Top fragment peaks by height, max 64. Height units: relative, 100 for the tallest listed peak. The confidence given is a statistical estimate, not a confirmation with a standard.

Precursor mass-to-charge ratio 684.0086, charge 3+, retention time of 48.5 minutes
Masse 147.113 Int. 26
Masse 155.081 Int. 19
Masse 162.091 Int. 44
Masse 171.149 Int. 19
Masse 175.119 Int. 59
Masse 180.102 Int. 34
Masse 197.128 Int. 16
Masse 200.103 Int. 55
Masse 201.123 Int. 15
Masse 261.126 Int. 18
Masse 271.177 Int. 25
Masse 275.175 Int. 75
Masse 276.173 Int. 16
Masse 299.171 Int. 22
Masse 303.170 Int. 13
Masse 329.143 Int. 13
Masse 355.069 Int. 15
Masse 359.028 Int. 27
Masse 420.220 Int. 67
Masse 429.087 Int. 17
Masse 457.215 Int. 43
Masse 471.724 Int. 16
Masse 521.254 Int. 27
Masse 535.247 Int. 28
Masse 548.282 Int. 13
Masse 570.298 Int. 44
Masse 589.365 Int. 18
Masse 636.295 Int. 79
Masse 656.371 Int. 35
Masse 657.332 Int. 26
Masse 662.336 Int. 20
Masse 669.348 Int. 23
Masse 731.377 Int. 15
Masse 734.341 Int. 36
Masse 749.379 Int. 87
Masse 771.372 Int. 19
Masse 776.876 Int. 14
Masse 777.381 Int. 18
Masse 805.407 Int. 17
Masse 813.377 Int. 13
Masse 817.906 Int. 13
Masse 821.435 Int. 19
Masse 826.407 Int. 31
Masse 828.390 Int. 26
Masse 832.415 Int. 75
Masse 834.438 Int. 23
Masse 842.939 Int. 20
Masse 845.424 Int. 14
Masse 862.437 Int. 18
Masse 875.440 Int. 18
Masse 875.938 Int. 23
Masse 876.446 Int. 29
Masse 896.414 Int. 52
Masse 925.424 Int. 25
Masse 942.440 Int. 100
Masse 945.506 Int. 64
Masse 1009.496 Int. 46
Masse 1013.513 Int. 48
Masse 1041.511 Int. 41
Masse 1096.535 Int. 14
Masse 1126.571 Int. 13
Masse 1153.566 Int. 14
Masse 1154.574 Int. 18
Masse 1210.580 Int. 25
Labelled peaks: 942.440 b9+, 749.379 y7+, 636.295 y6+, 832.415 y8-CH4SO+, 420.220 y4+, 945.506 y9-CH4SO+, 175.119 y1+, 896.414 y8+, 1013.513 a10+, 1009.496 y9+, 570.298 b5+, 457.215 b4+, 1041.511 b10+, 535.247 y5+, 521.254 b10++, 828.390 b8+, 657.332 b6+, 771.372 b7+, 261.126 int LM(+15.99), 471.724 b9++, 201.123 int IS
Ranking:
#1 NRADISNGNVLM(+15.99)LTDSSAR [90%]
Mods: oxidation on M12 | Elemental formula: C81H140N28O32S | Precursor error: +6.4 ppm | Matched intensity: 50% | Cleavages seen: 13 of 18 | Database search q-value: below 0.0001 | Species: Dreissena polymorpha | Observed mass: 2049.004 Da
Apparently also in the isolation window: GAAVVVNDLGGSFKGEGQSTR/3 at m/z 683.68, with 200.103 b3+, 299.171 b4+, 548.282 y5+, 734.341 y7+, 862.437 y8+, 1096.535 y10+, 1153.566 y11+, 1210.580 y12+

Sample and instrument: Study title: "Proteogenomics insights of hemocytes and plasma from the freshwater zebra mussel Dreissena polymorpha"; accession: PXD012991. Organism(s): Dreissena polymorpha. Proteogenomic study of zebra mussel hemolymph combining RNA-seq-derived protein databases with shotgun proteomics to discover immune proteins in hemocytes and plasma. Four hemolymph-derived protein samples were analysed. The peptides come from proteins digested with trypsin. Instrument: Q Exactive.